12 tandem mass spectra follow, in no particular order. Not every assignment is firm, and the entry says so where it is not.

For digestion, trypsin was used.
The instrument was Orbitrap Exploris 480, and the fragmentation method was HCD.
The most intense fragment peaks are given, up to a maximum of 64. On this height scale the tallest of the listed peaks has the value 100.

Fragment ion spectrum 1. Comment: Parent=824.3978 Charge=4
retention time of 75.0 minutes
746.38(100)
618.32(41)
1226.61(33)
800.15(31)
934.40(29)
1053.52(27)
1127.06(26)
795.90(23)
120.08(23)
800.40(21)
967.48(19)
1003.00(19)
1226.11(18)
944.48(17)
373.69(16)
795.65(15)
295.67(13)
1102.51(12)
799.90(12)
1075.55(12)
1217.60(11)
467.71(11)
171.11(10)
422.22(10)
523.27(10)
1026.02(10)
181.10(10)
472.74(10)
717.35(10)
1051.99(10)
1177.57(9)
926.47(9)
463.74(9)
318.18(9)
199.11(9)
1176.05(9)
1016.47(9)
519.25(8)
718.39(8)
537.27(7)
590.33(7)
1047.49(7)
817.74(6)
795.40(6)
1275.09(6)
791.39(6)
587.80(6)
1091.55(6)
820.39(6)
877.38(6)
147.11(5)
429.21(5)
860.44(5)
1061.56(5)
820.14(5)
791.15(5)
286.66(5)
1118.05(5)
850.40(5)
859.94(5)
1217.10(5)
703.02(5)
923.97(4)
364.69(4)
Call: SSRTSVQPTFTASQYRALS[Phospho]VLGC[Carbamidomethyl]GHTSSTK (prob. 90%)
Chemical formula: C135H221N42O50PS | Monoisotopic mass: 3293.5500 Da | Precursor error: +3.7 ppm | Measured neutral mass: 3293.562 Da | Order not shown by the fragments: S1-S5, P8-T9, S13-V20, G24-H25, S27-T29
Explained peaks:
b7 746.38
b6 618.32
y23-H3PO4++ isotope 1226.61
prec-H3PO4++++ isotope 800.15
y9 934.40
y20-H3PO4++ 1053.52
y21-H3PO4++ 1127.06
imm(F) 120.08
prec-H3PO4++++ 2nd isotope 800.40
y18-H3PO4++ 967.48
y19-H3PO4++ 1003.00
y23-H3PO4++ 1226.11
b9 944.48
b7++ 373.69
y20++ 1102.51
prec-H3PO4++++ 799.90
b20-H3PO4++ 1075.55
y9++ 467.71
internal-LG 171.11
y4 422.22
y5 523.27
b19-H3PO4++ 1026.02
internal-PT-H2O 181.10
b9++ 472.74
y7 717.35
y19++ 1051.99
y22-H3PO4++ 1177.57
b9-H2O 926.47
b9-H2O++ 463.74
internal-PT 199.11
y21++ 1176.05
y18++ 1016.47
b5 519.25
a7 718.39
b10-H2O++ 537.27
a6 590.33
y10 1047.49
y23++ 1275.09
b11-H2O++ 587.80
b10 1091.55
prec-NH3++++ isotope 820.39
y8 877.38
y1 147.11
y16-H3PO4++ isotope 860.44
prec-NH3++++ 820.14
y23+++ 850.40
y16-H3PO4++ 859.94
y17-H3PO4++ 923.97
b7-H2O++ 364.69

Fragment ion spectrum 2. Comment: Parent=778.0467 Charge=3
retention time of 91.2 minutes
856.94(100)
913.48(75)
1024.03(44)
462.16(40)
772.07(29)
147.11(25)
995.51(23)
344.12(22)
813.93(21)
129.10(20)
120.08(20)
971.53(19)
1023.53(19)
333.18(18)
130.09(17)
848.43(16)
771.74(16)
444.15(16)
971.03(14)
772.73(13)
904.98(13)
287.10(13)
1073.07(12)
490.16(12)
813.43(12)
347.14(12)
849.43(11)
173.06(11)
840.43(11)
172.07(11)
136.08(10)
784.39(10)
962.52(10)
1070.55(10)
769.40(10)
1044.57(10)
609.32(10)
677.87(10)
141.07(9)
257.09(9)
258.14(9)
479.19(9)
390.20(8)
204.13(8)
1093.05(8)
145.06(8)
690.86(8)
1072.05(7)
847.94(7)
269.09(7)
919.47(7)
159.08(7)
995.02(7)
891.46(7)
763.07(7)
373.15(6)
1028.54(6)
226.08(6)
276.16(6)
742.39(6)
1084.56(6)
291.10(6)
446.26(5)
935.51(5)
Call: not identified
Measured neutral mass: 2331.118 Da

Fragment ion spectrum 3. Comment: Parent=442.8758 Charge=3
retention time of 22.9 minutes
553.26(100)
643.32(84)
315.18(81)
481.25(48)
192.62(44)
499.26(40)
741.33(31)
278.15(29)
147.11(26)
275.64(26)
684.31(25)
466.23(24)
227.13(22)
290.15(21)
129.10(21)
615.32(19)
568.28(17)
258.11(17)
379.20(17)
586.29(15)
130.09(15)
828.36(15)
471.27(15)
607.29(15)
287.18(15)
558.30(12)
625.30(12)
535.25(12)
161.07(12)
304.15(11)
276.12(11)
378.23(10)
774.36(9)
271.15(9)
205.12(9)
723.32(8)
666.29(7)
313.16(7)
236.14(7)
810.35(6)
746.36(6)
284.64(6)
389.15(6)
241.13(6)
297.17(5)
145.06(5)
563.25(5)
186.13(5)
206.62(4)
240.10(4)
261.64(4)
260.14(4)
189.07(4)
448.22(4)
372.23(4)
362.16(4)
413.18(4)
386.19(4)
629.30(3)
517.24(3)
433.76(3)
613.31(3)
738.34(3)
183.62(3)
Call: [Carbamidomethyl]-RTPSSGMSSTMK (prob. 75%)
Measured neutral mass: 1325.606 Da
Explained peaks:
y5 553.26
b6 643.32
b2 315.18
b4-H2O 481.25
b4 499.26
y7 741.33
y2 278.15
y1 147.11
y6 684.31
y4 466.23
y1-H2O 129.10
a6 615.32
b5-H2O 568.28
internal-SST-H2O 258.11
y3 379.20
b5 586.29
y1-NH3 130.09
y8 828.36
a4 471.27
a2 287.18
a5 558.30
b6-H2O 625.30
y5-H2O 535.25
internal-GM-CO 161.07
internal-SST 276.12
b7 774.36
y7-H2O 723.32
y6-H2O 666.29
b6-H2O++ 313.16
y8-H2O 810.35
a7 746.36
b5-H2O++ 284.64
b4-H2O++ 241.13
b2-H2O 297.17
internal-SG 145.06
a1 186.13
b3++ 206.62
y2-H2O 260.14
internal-GM 189.07
y4-H2O 448.22
y7-H2O++ 362.16

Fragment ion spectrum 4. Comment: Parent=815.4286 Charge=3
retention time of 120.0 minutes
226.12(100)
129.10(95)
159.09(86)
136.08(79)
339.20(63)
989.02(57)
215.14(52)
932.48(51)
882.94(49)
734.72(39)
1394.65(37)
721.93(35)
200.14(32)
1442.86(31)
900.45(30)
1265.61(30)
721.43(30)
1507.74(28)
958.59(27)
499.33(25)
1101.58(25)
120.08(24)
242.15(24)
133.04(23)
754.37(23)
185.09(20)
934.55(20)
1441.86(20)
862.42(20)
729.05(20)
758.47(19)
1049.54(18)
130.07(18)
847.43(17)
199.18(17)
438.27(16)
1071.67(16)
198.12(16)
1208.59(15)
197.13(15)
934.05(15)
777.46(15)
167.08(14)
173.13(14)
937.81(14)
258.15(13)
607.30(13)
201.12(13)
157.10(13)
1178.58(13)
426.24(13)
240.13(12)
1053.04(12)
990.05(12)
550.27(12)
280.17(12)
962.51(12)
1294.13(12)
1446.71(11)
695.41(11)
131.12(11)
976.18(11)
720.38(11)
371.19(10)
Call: ELPQLVASVIESESEILHH[Carbamidomethyl]EK (prob. 35%); else ELPQLVASVIESESEILH[Carbamidomethyl]HEK (prob. 35%)
The site of the modification is ambiguous.
Measured neutral mass: 2443.264 Da
Explained peaks under the best match:
y1-H2O 129.10
internal-LPQ 339.20
y17++ 989.02
a2 215.14
y16++ 932.48
y15++ 882.94
y19+++ 734.72
y11 1394.65
y10 1265.61
y12 1507.74
y19++ 1101.58
y12++ 754.37
y8 1049.54
y14++ 847.43
internal-PQLV 438.27
y2-H2O 258.15
y4 607.30
y9 1178.58
y18++ 1053.04
y7 962.51
y5 720.38

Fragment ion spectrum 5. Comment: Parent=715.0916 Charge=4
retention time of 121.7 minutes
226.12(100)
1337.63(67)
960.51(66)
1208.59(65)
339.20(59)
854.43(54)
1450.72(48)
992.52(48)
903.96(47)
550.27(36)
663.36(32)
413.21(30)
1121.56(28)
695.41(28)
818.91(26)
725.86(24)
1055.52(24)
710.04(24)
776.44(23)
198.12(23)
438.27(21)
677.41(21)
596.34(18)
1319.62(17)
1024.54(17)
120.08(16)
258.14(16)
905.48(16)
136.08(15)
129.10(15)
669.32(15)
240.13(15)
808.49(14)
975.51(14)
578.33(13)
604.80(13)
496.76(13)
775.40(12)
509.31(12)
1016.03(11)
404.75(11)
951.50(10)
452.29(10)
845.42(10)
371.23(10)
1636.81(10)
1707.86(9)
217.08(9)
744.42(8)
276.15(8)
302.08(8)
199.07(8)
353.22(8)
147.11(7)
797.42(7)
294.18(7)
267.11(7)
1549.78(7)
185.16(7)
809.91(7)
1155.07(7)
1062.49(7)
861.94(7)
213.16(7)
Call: [Carbamyl]-MAGVM[Oxidation]AQC[Carbamidomethyl]GGLEC[Carbamidomethyl]MLNRLAGIRDFK (prob. 20%); else [Carbamyl]-M[Oxidation]AGVMAQC[Carbamidomethyl]GGLEC[Carbamidomethyl]MLNRLAGIRDFK (prob. 10%)
The site of the modification is ambiguous.
Measured neutral mass: 2856.337 Da
Explained peaks under the best match:
y18++ 1055.52
imm(F) 120.08
y1-H2O 129.10
y17++ 975.51
y1 147.11
y13++ 797.42
y2 294.18
y20++ 1155.07
y14++ 861.94

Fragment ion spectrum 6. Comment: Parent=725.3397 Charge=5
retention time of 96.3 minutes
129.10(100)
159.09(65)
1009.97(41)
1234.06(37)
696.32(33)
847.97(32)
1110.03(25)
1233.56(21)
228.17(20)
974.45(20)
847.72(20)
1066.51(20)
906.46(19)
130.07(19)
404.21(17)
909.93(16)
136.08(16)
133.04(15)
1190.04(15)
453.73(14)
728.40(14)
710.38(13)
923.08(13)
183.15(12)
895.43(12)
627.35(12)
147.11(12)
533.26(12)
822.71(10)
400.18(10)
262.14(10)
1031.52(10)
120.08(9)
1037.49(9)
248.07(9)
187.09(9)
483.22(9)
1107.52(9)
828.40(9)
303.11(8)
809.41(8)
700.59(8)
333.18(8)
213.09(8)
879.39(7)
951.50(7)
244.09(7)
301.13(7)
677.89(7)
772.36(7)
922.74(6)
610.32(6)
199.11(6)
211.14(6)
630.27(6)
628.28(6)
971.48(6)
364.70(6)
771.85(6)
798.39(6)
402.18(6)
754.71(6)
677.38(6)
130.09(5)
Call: KVPTSNTEGGWSC[Carbamidomethyl]SLAEYIRHN[Ammonia-loss]DMPIYEAADK (prob. 70%)
Measured neutral mass: 3621.662 Da
Explained peaks:
y1-H2O 129.10
imm(W) 159.09
y17++ 1009.97
y21++ isotope 1234.06
y6 696.32
y19++ 1110.03
y21++ 1233.56
b2 228.17
y16++ 974.45
y18++ 1066.51
y8 906.46
y4 404.21
y15++ 909.93
imm(Y) 136.08
imm(C(cam)) 133.04
y20++ 1190.04
y8++ 453.73
b7 728.40
b7-H2O 710.38
b6 627.35
y1 147.11
y5 533.26
y21+++ 822.71
internal-PTSN 400.18
y2 262.14
y9 1037.49
internal-SC[Carbamidomethyl] 248.07
y14++ 828.40
y7 809.41
y3 333.18
internal-EGG 244.09
internal-GGW 301.13
y13++ isotope 772.36
b6-NH3 610.32
internal-PT 199.11
b2-NH3 211.14
internal-PTSNTE 630.27
b10 971.48
b7++ 364.70
y13++ 771.85
y1-NH3 130.09

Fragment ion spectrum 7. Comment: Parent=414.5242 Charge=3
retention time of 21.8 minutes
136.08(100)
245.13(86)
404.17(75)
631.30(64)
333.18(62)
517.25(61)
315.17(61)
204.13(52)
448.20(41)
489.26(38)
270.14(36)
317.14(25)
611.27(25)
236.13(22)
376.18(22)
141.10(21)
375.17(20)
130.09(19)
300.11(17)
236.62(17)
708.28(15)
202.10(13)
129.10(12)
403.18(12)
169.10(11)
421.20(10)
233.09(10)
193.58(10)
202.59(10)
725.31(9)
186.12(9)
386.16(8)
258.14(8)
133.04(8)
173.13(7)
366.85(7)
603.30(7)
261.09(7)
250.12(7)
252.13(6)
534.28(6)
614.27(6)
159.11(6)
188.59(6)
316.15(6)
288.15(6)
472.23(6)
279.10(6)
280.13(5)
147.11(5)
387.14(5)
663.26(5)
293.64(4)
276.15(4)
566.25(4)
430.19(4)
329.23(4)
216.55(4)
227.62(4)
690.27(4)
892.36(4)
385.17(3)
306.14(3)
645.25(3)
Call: C[Carbamidomethyl]RSINYDE[Carbamidomethyl]K (prob. 70%)
Measured neutral mass: 1240.551 Da
Explained peaks:
imm(Y) 136.08
b3 404.17
b5 631.30
y2 333.18
b4 517.25
y2-H2O 315.17
y3 448.20
a4 489.26
b2 317.14
y4 611.27
a3 376.18
y1-NH3 130.09
b2-NH3 300.11
y5-NH3 708.28
y1-H2O 129.10
b3-H2O++ 193.58
b3++ 202.59
y5 725.31
b3-H2O 386.16
a1 133.04
a5 603.30
b5-NH3 614.27
b5++ 316.15
internal-YD 279.10
y1 147.11
b3-NH3 387.14
y3-H2O 430.19
b7-NH3 892.36
y4++ 306.14

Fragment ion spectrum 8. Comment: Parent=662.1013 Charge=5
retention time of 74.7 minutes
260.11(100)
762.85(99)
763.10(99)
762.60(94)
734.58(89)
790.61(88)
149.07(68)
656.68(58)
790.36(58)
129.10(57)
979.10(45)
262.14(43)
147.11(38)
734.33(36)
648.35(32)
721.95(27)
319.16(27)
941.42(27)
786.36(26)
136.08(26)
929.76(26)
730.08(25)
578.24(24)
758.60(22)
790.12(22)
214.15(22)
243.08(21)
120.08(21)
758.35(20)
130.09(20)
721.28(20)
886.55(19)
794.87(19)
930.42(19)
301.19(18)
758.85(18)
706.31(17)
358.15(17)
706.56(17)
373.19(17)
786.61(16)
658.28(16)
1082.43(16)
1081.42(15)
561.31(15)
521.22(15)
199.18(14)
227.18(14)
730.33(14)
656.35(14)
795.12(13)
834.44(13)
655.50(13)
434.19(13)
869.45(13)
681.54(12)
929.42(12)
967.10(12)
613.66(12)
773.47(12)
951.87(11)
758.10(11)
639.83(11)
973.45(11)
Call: MQILVERFKPYC[Carbamidomethyl]NFDKYDEDH[Carbamidomethyl]SGDDK (prob. 10%); else MQILVERFKPYC[Carbamidomethyl]NFDKYDE[Carbamidomethyl]DHSGDDK (prob. 5%); else MQILVERFKPYC[Carbamidomethyl]NFDK[Carbamidomethyl]YDEDHSGDDK (prob. 5%); else MQILVERFKPYC[Carbamidomethyl]NFDKYDED[Carbamidomethyl]HSGDDK (prob. 5%)
The site of the modification is ambiguous.
Measured neutral mass: 3305.470 Da
Explained peaks under the best match:
b2 260.11
y1-H2O 129.10
y2 262.14
y1 147.11
imm(Y) 136.08
b21+++ isotope 929.76
b2-NH3 243.08
imm(F) 120.08
y1-NH3 130.09
y17+++ 721.28
y6++ 358.15
b3 373.19
y17++ 1081.42
internal-ERFK 561.31
y5 521.22
y4 434.19
b21+++ 929.42

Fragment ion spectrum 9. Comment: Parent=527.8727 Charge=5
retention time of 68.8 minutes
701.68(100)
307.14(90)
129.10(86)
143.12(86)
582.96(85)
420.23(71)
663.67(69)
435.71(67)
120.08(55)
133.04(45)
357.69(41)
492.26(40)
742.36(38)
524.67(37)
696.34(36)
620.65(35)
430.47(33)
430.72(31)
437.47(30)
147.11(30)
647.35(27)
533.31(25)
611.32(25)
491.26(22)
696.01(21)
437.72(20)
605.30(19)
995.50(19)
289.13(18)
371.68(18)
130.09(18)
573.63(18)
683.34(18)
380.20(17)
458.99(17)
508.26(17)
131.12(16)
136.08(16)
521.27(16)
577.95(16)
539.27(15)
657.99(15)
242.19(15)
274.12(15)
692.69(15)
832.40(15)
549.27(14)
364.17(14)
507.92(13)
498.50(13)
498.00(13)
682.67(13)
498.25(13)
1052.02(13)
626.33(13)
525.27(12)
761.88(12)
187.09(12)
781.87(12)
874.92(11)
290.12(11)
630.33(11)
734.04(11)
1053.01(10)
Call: ADRVYHQLMGH[Carbamidomethyl]RPQLENLLC[Carbamidomethyl]K (prob. 50%); else ADRVYHQLMGHRPQLE[Carbamidomethyl]NLLC[Carbamidomethyl]K (prob. 15%); else ADRVYHQLM[Carbamidomethyl]GHRPQLENLLC[Carbamidomethyl]K (prob. 5%)
The site of the modification is ambiguous.
Measured neutral mass: 2634.327 Da
Explained peaks under the best match:
b17+++ 701.68
y2 307.14
y1-H2O 129.10
b14+++ 582.96
y3 420.23
b16+++ 663.67
b7++ 435.71
imm(C(cam)) 133.04
b8++ 492.26
b6 742.36
b15+++ 620.65
y1 147.11
y5 647.35
y4 533.31
b5 605.30
y2-H2O 289.13
b6++ 371.68
y1-NH3 130.09
b12+++ isotope 508.26
imm(Y) 136.08
internal-LC[Carbamidomethyl] 274.12
b12+++ 507.92
b17++ 1052.02
y2-NH3 290.12
y5-NH3 630.33

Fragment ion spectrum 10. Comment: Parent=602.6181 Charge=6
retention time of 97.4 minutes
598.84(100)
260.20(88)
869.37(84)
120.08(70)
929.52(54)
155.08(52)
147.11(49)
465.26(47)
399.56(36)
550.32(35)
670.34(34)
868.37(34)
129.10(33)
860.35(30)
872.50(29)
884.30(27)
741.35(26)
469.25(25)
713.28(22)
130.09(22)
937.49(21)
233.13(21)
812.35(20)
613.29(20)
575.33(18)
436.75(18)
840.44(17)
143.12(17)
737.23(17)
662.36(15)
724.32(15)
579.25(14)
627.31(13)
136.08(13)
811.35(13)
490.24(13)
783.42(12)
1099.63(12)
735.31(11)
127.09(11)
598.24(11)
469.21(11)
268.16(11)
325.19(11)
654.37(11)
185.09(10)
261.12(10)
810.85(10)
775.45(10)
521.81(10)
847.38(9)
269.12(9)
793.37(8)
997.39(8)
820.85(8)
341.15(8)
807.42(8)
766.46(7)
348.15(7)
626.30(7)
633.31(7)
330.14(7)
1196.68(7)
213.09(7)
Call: DPQQEDFLQGRMPGNPYSSNEPGIGPLMRDIK with an aluminium ion in place of three protons (+23.958 Da) (unlocalised) (prob. 90%)
Measured neutral mass: 3609.665 Da
Explained peaks:
y11++ 598.84
y2 260.20
b15++ 869.37
imm(F) 120.08
y8 929.52
internal-PG 155.08
y1 147.11
y8++ 465.26
y11+++ 399.56
y10++ 550.32
y1-H2O 129.10
y7 872.50
b7 884.30
y1-NH3 130.09
internal-PY-CO 233.13
b14++ 812.35
y7++ 436.75
b6 737.23
y5 662.36
imm(Y) 136.08
y10 1099.63
b12++ 735.31
internal-PG-CO 127.09
b5 598.24
b4 469.21
internal-PGI 268.16
internal-PGIG 325.19
y12-H2O++ 654.37
a2 185.09
internal-PY 261.12
y6 775.45
y9++ 521.81
internal-PGN 269.12
b8 997.39
b3 341.15
y15++ 807.42
internal-PYS 348.15
internal-PYS-H2O 330.14
y11 1196.68
b2 213.09

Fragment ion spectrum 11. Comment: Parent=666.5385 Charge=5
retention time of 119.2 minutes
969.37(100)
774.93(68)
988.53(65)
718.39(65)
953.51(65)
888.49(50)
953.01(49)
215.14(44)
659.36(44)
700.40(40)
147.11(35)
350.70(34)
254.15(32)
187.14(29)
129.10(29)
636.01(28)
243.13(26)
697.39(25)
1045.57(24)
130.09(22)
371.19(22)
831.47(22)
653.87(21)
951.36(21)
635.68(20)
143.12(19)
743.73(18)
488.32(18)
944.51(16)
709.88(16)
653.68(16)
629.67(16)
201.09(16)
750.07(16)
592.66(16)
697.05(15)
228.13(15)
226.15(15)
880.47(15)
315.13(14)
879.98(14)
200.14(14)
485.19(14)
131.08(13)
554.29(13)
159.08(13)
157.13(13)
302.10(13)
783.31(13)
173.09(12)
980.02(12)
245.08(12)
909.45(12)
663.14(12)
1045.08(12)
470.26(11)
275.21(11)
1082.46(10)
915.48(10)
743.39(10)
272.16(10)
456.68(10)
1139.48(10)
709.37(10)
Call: LEQVSSDEGIGTLAENLLEALREHPDVNKK, carrying an aluminium ion in place of three protons (+23.958 Da) at an undetermined site (prob. 90%)
Measured neutral mass: 3327.656 Da
Explained peaks:
b9 969.37
y13++ 774.93
y17++ 988.53
y12++ 718.39
y16++ isotope 953.51
y15++ 888.49
y16++ 953.01
a2 215.14
y17+++ 659.36
y6 700.40
y1 147.11
y6++ 350.70
internal-IGT-H2O 254.15
y1-H2O 129.10
y16+++ isotope 636.01
b2 243.13
y18+++ isotope 697.39
y18++ isotope 1045.57
y1-NH3 130.09
b3 371.19
y14++ 831.47
y11++ 653.87
b9-H2O 951.36
y16+++ 635.68
y4 488.32
y16-NH3++ 944.51
y12-NH3++ 709.88
internal-AE 201.09
y15+++ 592.66
y18+++ 697.05
internal-QV 228.13
internal-AEN 315.13
y15-NH3++ 879.98
internal-QV-CO 200.14
internal-GT-CO 131.08
internal-PDVNK 554.29
internal-GT 159.08
b7 783.31
internal-AE-CO 173.09
y17-NH3++ 980.02
b25+++ 909.45
prec-NH3^5 663.14
y18++ 1045.08
b4 470.26
y2 275.21
b10 1082.46
internal-IGT 272.16
b11 1139.48
y12-H2O++ 709.37

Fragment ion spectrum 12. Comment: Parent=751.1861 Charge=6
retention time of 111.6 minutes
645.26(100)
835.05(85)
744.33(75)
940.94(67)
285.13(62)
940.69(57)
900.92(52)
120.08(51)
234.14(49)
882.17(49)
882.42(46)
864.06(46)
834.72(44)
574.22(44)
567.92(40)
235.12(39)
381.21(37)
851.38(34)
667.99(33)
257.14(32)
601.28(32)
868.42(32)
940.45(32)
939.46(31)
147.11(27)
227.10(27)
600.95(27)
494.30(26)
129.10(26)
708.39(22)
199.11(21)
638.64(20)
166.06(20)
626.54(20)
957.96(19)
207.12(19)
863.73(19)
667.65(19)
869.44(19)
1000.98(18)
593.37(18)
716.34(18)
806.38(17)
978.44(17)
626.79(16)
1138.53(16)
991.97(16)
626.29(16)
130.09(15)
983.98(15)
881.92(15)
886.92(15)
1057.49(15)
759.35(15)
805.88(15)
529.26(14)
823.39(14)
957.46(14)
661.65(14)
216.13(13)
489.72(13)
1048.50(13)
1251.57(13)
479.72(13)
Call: HFSSDAVPHPRFYC[Carbamidomethyl]VLSPEASEDDLNRLDSVAC[Carbamidomethyl]DVLFSK and a sodium ion in place of a proton (+21.982 Da), position not fixed by the fragments (prob. 90%)
Measured neutral mass: 4501.073 Da
Explained peaks:
b6 645.26
y22+++ isotope 835.05
b7 744.33
b2 285.13
b15++ 900.92
imm(F) 120.08
y2 234.14
y23+++ isotope 864.06
y22+++ 834.72
b5 574.22
b14+++ 567.92
internal-PH 235.12
y3 381.21
b14++ 851.38
b17+++ isotope 667.99
a2 257.14
b15+++ isotope 601.28
y7 868.42
y8 939.46
y1 147.11
internal-PE 227.10
b15+++ 600.95
y4 494.30
y1-H2O 129.10
y6 708.39
internal-PE-CO 199.11
b16+++ 638.64
b16++ isotope 957.96
internal-PH-CO 207.12
y23+++ 863.73
b17+++ 667.65
b17++ 1000.98
y5 593.37
a7 716.34
b9 978.44
y20++ 1138.53
b17-H2O++ 991.97
y1-NH3 130.09
y17++ 983.98
b10-H2O 1057.49
y20+++ 759.35
internal-PRFYC[Carbamidomethyl]V 823.39
b16++ 957.46
y2-H2O 216.13
b9++ 489.72
y22++ 1251.57